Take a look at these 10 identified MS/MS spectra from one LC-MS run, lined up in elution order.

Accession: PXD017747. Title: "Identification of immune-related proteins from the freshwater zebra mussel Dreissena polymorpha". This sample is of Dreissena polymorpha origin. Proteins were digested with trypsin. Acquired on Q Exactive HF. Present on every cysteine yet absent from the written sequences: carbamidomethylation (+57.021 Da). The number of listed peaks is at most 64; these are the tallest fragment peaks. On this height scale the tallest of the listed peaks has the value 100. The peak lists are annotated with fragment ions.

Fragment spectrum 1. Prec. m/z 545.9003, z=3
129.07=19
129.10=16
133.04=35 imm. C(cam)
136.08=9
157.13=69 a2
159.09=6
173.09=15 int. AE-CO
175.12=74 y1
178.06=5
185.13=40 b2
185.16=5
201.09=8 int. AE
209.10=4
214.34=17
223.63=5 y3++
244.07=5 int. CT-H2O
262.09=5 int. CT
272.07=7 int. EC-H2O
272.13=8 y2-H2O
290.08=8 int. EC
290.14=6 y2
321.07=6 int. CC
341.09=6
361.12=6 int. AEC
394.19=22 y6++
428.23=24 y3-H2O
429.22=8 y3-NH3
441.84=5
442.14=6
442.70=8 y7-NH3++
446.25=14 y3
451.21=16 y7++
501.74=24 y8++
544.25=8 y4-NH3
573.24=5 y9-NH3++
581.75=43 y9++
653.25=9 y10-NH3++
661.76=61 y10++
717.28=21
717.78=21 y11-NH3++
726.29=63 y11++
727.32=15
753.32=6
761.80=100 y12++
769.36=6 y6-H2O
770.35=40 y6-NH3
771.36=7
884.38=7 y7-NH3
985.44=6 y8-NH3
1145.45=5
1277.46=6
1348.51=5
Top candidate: IAECCTNPEDRDR
Match confidence: firm, 99%
Competing matches: none found
Modifications: only the fixed ones; Chemical formula: C62H102N22O26S2; Calculated monoisotopic mass: 1634.6777 Da; Precursor mass error: +0.8 ppm; Intensity explained: 83%; From protein: Vinculin (DPMN_012852, A0A9D4N7T8); Residues: 288-300; Measured neutral mass: 1634.679 Da

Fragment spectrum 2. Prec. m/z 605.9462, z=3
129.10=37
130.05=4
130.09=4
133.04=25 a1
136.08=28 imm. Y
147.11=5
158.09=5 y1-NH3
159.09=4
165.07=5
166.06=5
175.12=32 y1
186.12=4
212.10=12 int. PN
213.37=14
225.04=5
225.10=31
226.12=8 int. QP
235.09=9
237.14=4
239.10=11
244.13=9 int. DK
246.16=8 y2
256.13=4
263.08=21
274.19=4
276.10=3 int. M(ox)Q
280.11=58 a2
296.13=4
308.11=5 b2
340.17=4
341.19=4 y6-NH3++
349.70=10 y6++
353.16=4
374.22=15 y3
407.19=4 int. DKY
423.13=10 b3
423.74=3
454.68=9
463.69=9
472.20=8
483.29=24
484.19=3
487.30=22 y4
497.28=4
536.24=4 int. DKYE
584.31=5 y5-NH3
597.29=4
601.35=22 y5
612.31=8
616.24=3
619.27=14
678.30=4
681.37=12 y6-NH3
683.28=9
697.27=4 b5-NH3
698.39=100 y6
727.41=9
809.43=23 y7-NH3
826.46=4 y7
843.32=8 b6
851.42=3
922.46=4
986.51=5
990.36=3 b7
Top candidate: CFDKYEM(ox)QPNLQAR
Match confidence: firm, 99%
Competing matches: none found
Modifications: oxidation on M7; Chemical formula: C77H118N22O25S2; Calculated monoisotopic mass: 1814.8080 Da; Precursor mass error: +4.8 ppm; Intensity explained: 60%; From protein: Metalloendopeptidase (DPMN_149958, A0A9D4FCS7); Residues: 1382-1395; Measured neutral mass: 1814.817 Da

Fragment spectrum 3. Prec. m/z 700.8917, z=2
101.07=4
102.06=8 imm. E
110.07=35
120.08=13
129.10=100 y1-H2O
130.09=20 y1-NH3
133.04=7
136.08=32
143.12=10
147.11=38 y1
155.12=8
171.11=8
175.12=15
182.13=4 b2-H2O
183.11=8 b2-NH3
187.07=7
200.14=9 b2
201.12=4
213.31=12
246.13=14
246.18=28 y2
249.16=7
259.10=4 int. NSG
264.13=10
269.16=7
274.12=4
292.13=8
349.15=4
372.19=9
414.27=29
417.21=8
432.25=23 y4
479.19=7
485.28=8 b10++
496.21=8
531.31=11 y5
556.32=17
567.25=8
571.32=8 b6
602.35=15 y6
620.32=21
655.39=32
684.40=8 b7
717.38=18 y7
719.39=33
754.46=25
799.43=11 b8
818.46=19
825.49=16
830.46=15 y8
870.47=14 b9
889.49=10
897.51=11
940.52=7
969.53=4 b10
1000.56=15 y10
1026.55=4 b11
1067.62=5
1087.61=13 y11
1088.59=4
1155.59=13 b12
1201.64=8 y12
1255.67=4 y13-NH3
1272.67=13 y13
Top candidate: KANSGLIDAVGEVK
Match confidence: firm, 99%
Competing matches: none found
Modifications: none; Chemical formula: C60H105N17O21; Calculated monoisotopic mass: 1399.7671 Da; Precursor mass error: +1.3 ppm; Intensity explained: 47%; From protein: Vinculin (DPMN_012852, A0A9D4N7T8); Residues: 693-706; Measured neutral mass: 1399.769 Da

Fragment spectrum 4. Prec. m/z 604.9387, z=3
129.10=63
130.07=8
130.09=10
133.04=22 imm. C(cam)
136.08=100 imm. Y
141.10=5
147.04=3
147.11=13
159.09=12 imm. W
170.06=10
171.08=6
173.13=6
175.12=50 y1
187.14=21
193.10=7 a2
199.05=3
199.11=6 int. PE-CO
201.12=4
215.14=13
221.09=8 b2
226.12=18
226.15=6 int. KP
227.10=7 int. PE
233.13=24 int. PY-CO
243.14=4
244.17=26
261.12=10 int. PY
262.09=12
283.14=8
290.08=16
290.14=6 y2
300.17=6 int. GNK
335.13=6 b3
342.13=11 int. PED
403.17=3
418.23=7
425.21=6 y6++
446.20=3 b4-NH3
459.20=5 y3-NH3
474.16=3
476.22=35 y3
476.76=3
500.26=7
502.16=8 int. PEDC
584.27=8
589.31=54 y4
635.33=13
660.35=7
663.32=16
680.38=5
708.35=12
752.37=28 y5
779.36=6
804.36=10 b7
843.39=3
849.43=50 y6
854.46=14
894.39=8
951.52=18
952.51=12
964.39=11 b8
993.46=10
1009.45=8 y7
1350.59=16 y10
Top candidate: YGNKPEDCPYLWDR
Match confidence: firm, 99%
Competing matches: none found
Modifications: only the fixed ones; Chemical formula: C81H113N21O25S; Calculated monoisotopic mass: 1811.7937 Da; Precursor mass error: +0.3 ppm; Intensity explained: 56%; From protein: Glycogen debranching enzyme glucanotransferase domain-containing protein (DPMN_157299, A0A9D4IKY2); Residues: 26-39; Measured neutral mass: 1811.794 Da

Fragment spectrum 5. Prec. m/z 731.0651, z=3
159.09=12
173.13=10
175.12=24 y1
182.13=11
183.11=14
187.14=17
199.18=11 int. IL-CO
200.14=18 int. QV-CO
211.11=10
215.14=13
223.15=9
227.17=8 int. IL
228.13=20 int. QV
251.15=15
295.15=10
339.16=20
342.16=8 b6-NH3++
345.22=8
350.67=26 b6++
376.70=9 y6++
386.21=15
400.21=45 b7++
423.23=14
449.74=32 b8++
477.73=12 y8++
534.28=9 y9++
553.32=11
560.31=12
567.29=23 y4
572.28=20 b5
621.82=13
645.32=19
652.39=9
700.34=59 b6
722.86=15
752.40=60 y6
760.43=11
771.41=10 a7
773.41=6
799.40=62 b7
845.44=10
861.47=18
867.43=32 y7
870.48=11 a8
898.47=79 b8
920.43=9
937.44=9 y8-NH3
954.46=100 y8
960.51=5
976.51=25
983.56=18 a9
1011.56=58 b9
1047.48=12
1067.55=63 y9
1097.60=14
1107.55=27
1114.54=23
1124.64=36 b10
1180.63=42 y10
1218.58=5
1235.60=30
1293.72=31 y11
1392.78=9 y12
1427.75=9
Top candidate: TRDAQQVVILISDGKYTQR
Match confidence: firm, 99%
Competing matches: none found
Modifications: none; Chemical formula: C94H159N29O31; Calculated monoisotopic mass: 2190.1757 Da; Precursor mass error: -1.0 ppm; Intensity explained: 67%; From protein: C3/C5 convertase (DPMN_149288, A0A9D4FB33); Residues: 366-384; Measured neutral mass: 2190.173 Da

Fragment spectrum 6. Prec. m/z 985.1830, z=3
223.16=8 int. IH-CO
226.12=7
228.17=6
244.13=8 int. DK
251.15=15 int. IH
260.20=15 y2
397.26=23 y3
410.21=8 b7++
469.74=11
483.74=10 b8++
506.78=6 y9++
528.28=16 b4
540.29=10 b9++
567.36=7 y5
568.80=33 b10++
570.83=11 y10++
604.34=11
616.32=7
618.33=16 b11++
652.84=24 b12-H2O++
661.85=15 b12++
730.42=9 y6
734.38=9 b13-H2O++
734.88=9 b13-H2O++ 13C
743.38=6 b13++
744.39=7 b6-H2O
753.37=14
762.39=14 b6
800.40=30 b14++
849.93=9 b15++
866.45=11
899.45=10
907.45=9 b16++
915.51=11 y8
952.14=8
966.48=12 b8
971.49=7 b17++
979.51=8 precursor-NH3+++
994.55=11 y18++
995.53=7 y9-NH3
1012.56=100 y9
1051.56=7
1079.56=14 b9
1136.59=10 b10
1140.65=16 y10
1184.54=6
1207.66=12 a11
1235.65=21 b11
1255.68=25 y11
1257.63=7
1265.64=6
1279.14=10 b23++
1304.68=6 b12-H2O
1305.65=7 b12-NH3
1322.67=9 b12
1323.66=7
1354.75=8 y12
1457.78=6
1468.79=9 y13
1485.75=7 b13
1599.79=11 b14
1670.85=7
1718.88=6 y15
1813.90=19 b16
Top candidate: IEERPHGFLGVSYNVDKPGQYGIHLK
Match confidence: firm, 99%
Competing matches: none found
Modifications: none; Chemical formula: C135H205N37O38; Calculated monoisotopic mass: 2952.5246 Da; Precursor mass error: +0.9 ppm; Intensity explained: 84%; From protein: Filamin-A (DPMN_032751, A0A9D4RKE0); Residues: 494-519; Measured neutral mass: 2952.527 Da

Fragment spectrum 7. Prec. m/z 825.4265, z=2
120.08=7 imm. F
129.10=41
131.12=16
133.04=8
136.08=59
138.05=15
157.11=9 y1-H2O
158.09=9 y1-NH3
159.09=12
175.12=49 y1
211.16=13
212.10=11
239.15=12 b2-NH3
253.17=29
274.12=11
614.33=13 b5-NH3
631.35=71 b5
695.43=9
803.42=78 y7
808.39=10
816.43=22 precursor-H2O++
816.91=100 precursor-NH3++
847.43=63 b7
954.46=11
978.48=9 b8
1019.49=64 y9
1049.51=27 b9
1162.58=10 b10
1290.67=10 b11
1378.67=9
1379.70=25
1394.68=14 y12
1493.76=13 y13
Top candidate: RVIFDTDMALQANR
Match confidence: firm, 99%
Competing matches: none found
Modifications: none; Chemical formula: C70H116N22O22S; Calculated monoisotopic mass: 1648.8355 Da; Precursor mass error: +1.8 ppm; Intensity explained: 68%; From protein: Uncharacterized protein (DPMN_001002, A0A9D4MJ36); Residues: 232-245; Measured neutral mass: 1648.838 Da

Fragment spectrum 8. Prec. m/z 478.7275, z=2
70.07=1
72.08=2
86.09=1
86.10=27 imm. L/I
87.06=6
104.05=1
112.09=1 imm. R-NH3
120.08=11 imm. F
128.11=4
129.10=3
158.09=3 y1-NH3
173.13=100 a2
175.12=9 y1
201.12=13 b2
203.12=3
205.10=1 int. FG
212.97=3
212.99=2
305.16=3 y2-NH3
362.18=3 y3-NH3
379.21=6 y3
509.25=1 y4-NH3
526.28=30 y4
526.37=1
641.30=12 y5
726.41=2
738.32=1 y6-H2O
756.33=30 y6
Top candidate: SLDDFGFR
Match confidence: firm, 99%
Competing matches: none found
Modifications: none; Chemical formula: C43H61N11O14; Calculated monoisotopic mass: 955.4399 Da; Precursor mass error: +0.5 ppm; Intensity explained: 90%; Measured neutral mass: 955.440 Da

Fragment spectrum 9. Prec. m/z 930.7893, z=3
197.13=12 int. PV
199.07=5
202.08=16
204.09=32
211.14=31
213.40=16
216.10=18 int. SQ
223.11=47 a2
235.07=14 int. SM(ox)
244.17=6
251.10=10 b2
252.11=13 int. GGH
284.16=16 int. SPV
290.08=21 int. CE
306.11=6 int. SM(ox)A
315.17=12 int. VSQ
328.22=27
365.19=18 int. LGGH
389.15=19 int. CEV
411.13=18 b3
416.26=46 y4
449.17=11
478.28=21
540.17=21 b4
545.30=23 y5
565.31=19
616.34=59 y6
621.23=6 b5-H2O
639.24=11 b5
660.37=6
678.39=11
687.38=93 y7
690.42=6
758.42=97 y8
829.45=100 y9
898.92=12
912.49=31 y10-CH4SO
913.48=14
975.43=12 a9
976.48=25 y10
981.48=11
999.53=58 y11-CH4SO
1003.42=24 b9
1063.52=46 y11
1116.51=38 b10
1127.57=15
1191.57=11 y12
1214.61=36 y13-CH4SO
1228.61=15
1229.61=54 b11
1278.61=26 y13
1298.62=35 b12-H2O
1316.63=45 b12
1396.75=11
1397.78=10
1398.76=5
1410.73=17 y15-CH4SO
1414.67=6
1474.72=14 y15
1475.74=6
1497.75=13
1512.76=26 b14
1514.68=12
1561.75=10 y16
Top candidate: SYCEVLGGHLLSPVSQSM(ox)AAAAEGALR
Match confidence: firm, 99%
Competing matches: none found
Modifications: oxidation on M18; Chemical formula: C118H192N34O40S2; Calculated monoisotopic mass: 2789.3476 Da; Precursor mass error: -0.6 ppm; Intensity explained: 78%; Measured neutral mass: 2789.346 Da

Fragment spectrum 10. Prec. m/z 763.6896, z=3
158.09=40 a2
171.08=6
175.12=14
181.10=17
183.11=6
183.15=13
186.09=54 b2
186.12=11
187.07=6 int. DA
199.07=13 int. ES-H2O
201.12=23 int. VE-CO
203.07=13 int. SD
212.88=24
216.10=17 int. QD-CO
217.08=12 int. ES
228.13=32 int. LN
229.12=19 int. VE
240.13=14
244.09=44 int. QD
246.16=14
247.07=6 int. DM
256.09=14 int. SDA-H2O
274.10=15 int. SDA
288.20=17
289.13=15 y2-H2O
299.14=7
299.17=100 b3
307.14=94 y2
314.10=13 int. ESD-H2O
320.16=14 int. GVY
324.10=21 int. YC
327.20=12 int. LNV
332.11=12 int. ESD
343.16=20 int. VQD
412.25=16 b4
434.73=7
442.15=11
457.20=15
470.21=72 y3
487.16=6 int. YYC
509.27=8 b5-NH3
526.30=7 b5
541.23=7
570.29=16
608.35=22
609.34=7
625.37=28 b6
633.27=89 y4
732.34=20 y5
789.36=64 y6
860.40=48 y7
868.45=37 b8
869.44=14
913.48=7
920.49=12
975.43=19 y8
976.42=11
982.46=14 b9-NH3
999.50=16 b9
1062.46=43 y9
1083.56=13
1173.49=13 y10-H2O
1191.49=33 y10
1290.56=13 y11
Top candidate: NAILNVQDMVESDAGVYYCK
Match confidence: firm, 99%
Competing matches: none found
Modifications: only the fixed ones; Chemical formula: C98H153N25O34S2; Calculated monoisotopic mass: 2288.0453 Da; Precursor mass error: +0.7 ppm; Intensity explained: 80%; From protein: Ig-like domain-containing protein (DPMN_123810, A0A9D4GV61); Residues: 100-119; Measured neutral mass: 2288.047 Da